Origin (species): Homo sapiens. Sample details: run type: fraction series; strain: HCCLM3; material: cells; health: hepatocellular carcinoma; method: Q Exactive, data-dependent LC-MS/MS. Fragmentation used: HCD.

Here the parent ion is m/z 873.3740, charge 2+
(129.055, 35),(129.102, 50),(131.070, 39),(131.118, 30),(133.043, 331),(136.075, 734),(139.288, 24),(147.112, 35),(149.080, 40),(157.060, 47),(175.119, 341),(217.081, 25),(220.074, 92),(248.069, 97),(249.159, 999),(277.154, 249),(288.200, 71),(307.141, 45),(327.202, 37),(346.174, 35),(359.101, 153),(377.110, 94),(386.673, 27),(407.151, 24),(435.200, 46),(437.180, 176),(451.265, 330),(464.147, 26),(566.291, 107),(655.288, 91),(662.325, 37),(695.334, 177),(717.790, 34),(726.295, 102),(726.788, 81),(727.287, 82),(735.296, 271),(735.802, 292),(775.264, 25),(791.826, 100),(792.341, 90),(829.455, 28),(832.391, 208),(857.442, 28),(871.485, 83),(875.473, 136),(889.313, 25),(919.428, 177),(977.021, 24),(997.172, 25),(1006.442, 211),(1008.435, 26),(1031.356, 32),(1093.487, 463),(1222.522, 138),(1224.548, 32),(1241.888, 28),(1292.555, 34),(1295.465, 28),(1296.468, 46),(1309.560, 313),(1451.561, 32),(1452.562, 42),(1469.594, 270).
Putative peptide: YIC[Carbamidomethyl]SESSSHEDYIR
Conf.: secure
Close rivals: none
Share of listed intensity explained: 83% | Protein match: Biliverdin reductase A (BLVRA, P53004) | Precursor neutral mass: 1744.733 Da | Stretches of unproven order: Y1-I2
Peak identities: 133.043 (C(cam) immonium) | 136.075 (Y immonium) | 175.119 (y1+) | 217.081 (SE internal) | 220.074 (C[Carbamidomethyl]S-CO internal) | 248.069 (C[Carbamidomethyl]S internal) | 249.159 (a2+) | 277.154 (b2+) | 288.200 (y2+) | 359.101 (C[Carbamidomethyl]SE-H2O internal) | 377.110 (C[Carbamidomethyl]SE internal) | 437.180 (b3+) | 451.265 (y3+) | 566.291 (y4+) | 655.288 (y11++) | 695.334 (y5+) | 726.295 (y12-H2O++) | 726.788 (y12-NH3++) | 727.287 (y12-NH3++ M+1) | 735.296 (y12++) | 735.802 (y12++ M+1) | 832.391 (y6+) | 919.428 (y7+) | 1006.442 (y8+) | 1093.487 (y9+) | 1222.522 (y10+) | 1295.465 (b11+) | 1309.560 (y11+) | 1451.561 (y12-H2O+) | 1452.562 (y12-NH3+) | 1469.594 (y12+)